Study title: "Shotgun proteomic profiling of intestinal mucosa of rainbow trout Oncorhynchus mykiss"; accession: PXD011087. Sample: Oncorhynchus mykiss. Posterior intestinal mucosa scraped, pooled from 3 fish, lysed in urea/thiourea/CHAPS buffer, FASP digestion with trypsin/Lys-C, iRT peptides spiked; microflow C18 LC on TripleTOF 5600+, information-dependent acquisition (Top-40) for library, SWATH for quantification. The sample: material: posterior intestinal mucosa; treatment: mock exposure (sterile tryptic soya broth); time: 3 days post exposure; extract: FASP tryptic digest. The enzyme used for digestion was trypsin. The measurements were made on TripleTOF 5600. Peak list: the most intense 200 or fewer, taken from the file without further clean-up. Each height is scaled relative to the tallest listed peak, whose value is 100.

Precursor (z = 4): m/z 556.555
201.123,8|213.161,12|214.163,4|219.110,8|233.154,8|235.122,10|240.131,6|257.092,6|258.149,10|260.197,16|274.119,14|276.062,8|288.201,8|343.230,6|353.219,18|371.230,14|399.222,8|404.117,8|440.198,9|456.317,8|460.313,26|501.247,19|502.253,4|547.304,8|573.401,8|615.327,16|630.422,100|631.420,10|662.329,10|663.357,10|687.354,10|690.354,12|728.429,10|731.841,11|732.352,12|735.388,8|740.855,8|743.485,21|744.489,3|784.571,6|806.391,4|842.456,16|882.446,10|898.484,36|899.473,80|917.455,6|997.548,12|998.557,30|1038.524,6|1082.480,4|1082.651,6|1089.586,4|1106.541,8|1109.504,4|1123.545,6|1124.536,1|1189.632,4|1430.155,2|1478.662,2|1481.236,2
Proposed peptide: LC[Carbamidomethyl]DQMKPHIAQGTIGISLIK
Confidence in the match: fairly high
PTMs: carbamidomethylation on C2; Elemental formula: C97H167N27O28S2; Calculated mass: 2222.1915 Da; Order taken from the database: L1-C2, D3-I9, A10-T13, S17-L18, I19-K20
Ion assignments:
| m/z | ion |
|---|---|
| 260.20 | y_2 |
| 274.12 | b_2 |
| 371.23 | int. IGIS |
| 460.31 | y_4 |
| 573.40 | y_5 |
| 630.42 | y_6 |
| 631.42 | y_6+i |
| 731.84 | b_13-H2O²⁺ |
| 732.35 | b_13-NH3²⁺ |
| 740.86 | b_13²⁺ |
| 882.45 | b_16²⁺ |
| 917.46 | b_17-NH3²⁺ |
| 1082.65 | y_11-H2O |
| 1123.55 | b_9 |